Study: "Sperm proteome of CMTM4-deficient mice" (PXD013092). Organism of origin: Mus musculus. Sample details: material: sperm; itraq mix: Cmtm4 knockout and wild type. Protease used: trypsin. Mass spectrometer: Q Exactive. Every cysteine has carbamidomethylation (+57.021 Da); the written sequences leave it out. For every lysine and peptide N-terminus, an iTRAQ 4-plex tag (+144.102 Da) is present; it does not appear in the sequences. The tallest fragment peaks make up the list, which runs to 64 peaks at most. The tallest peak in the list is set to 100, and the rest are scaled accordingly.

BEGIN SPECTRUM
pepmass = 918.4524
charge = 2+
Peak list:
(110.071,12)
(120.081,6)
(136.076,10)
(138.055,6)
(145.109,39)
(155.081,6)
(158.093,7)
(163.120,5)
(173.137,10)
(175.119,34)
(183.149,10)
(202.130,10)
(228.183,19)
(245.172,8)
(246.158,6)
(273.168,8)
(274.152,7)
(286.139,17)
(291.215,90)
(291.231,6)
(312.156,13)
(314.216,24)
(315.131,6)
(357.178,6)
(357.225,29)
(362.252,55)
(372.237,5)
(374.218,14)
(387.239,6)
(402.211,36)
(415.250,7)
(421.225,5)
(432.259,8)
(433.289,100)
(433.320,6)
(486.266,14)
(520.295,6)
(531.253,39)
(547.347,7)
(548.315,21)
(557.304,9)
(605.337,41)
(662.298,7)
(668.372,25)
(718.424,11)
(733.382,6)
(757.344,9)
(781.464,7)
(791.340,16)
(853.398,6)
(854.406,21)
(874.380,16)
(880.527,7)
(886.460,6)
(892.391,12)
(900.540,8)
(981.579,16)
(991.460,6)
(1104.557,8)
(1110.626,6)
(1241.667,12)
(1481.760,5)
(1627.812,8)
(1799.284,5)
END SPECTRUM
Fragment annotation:
mz,ion
175.119,y1
421.225,y3
202.130,b1
273.168,b2
402.211,b3
531.253,b4
662.298,b5
791.340,b6
892.391,b7
991.460,b8
1104.557,b9
158.093,y1-NH3
357.225,y3-CH4SO
668.372,y6-CH4SO
781.464,y7-CH4SO
880.527,y8-CH4SO
981.579,y9-CH4SO
1110.626,y10-CH4SO
1241.667,y11-CH4SO
874.380,b7-H2O
245.172,a2
374.218,a3
886.460,precursor-CH4SO(2+)
312.156,int(PVD)
145.109,intact tag
Peptide call: GAEEMETVIPVDVM(+15.99)R
Estimated confidence: confident, 99%
Modifications: oxidation on M14
Mass error: -1.3 ppm
Bonds covered: 11 of 14
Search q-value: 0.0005
Taxon: Mus musculus